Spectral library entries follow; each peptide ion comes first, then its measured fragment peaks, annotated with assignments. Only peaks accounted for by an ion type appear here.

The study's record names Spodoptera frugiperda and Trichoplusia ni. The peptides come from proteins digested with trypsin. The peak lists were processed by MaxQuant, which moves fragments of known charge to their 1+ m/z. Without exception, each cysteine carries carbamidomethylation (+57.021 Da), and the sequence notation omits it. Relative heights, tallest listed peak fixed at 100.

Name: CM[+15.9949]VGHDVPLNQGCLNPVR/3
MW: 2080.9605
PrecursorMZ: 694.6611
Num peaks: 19
110.072 100 immonium H
175.119 35 y1
183.149 35 int(PL-CO)
195.088 15 int(GH)
211.144 16 int(PL)
325.187 19 int(PLN)
354.215 15 y3-NH3
371.240 47 y3
409.184 16 int(VGHD)
485.284 30 y4
598.369 31 y5
716.248 78 b6
751.315 18 b7-CH4SO
758.397 25 y6
787.321 43 a7
815.317 62 b7
912.371 14 b8
943.477 27 y8
1057.519 34 y9
How sure: 99%

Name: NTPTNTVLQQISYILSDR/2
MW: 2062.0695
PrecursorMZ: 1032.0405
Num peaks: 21
136.076 14 immonium Y
171.112 9 int(TP-CO)
175.119 44 y1
188.103 16 a2
199.108 17 int(TP)
216.098 14 b2
295.141 17 b3-H2O
313.151 14 b3
377.179 15 y3
396.188 21 b4-H2O
414.199 15 b4
490.261 16 y4
513.270 10 int(PTNTV)
603.345 14 y5
853.441 41 y7
966.524 29 y8
1094.582 28 y9
1222.645 44 y10
1335.726 100 y11
1434.795 27 y12
1649.903 9 y14
How sure: 99%